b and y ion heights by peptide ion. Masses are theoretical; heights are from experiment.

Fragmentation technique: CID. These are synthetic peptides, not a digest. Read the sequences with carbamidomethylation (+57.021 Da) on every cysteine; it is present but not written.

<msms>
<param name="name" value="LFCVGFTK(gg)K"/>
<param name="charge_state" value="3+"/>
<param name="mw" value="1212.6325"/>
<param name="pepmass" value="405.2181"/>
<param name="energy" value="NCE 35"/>
<mz>245.653 261.160 319.187 347.698 389.251 397.232 421.190 477.247 490.298 520.259 550.781 577.280 637.367 694.388 724.349 793.457</mz>
<i>3 37 8 5 4 10 8 96 16 3 100 8 7 24 2 2</i>
<annotation>"y3^2+" "b2" "y4^2+" "y5^2+" "y2" "y6^2+" "b3" "y7^2+" "y3" "b4" "y8^2+" "b5" "y4" "y5" "b6" "y6"</annotation>
</msms>

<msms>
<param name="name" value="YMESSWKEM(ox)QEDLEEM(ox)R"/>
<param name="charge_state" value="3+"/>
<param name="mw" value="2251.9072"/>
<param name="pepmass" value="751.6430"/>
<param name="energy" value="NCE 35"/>
<mz>295.111 322.154 347.165 404.679 424.154 451.197 456.700 469.200 511.186 521.221 533.229 580.240 594.739 598.218 606.747 658.768 671.268 693.324 723.289 735.316 780.803 784.297 808.351 828.356 837.345 871.872 901.866 912.392 915.388 937.393 966.387 979.909 1039.905 1041.435 1045.429 1065.452 1188.470 1212.487 1316.529</mz>
<i>10 7 1 2 9 15 3 4 10 2 16 37 10 6 16 14 3 26 44 32 21 2 23 16 13 11 5 3 35 24 11 100 7 4 11 9 4 2 2</i>
<annotation>"b2" "y2" "y5^2+" "y6^2+" "b3" "y3" "b7^2+" "y7^2+" "b4" "b8^2+" "y8^2+" "y4" "b9^2+" "b5" "y9^2+" "b10^2+" "y10^2+" "y5" "b11^2+" "y11^2+" "b12^2+" "b6" "y6" "y12^2+" "b13^2+" "y13^2+" "b14^2+" "b7" "y14^2+" "y7" "b15^2+" "y15^2+" "b16^2+" "b8" "y16^2+" "y8" "b9" "y9" "b10"</annotation>
</msms>

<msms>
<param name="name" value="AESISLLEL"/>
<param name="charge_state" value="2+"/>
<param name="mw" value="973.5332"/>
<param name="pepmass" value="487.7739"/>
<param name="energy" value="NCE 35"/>
<mz>201.087 261.145 288.119 374.229 401.203 487.313 488.235 574.345 601.319 714.403 774.461 843.446</mz>
<i>2 14 5 100 13 1 2 21 70 20 2 33</i>
<annotation>"b2" "y2" "b3" "y3" "b4" "y4" "b5" "y5" "b6" "b7" "y7" "b8"</annotation>
</msms>

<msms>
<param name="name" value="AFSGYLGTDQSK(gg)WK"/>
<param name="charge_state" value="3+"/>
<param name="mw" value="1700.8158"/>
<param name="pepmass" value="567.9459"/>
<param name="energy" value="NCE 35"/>
<mz>219.113 306.145 331.685 333.192 395.714 453.227 503.751 526.230 532.262 575.330 588.804 639.314 662.362 670.336 696.335 698.846 742.362 790.421 815.897</mz>
<i>16 3 1 6 4 3 3 2 11 3 6 2 6 5 1 9 100 2 2</i>
<annotation>"b2" "b3" "y4^2+" "y2" "y5^2+" "y6^2+" "y7^2+" "b5" "y8^2+" "y3" "y9^2+" "b6" "y4" "y10^2+" "b7" "y11^2+" "y12^2+" "y5" "y13^2+"</annotation>
</msms>

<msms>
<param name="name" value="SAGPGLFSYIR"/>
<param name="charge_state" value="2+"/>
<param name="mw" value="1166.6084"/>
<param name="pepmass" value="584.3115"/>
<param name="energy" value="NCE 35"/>
<mz>175.119 288.203 370.172 428.240 451.266 476.766 483.256 505.277 538.298 540.795 630.325 685.367 717.357 798.451 855.472 880.420 952.525 993.504 1009.547</mz>
<i>1 2 1 2 5 48 11 100 14 4 4 41 2 5 5 1 5 2 6</i>
<annotation>"y1" "y2" "b5" "y7^2+" "y3" "y8^2+" "b6" "y9^2+" "y4" "y10^2+" "b7" "y5" "b8" "y6" "y7" "b9" "y8" "b10" "y9"</annotation>
</msms>

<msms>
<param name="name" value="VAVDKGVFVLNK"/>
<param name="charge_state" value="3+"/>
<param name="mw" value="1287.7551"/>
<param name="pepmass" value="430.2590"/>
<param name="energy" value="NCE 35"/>
<mz>171.113 310.692 335.200 374.240 385.208 408.734 452.784 473.308 510.298 513.303 514.811 559.832 570.325 571.832 595.351 620.377 669.393 816.461</mz>
<i>11 5 1 7 1 5 3 5 13 1 1 100 2 2 37 4 3 1</i>
<annotation>"b2" "y5^2+" "b7^2+" "y3" "b4" "b8^2+" "y8^2+" "y4" "y9^2+" "b5" "b10^2+" "y10^2+" "b6" "b11^2+" "y11^2+" "y5" "b7" "b8"</annotation>
</msms>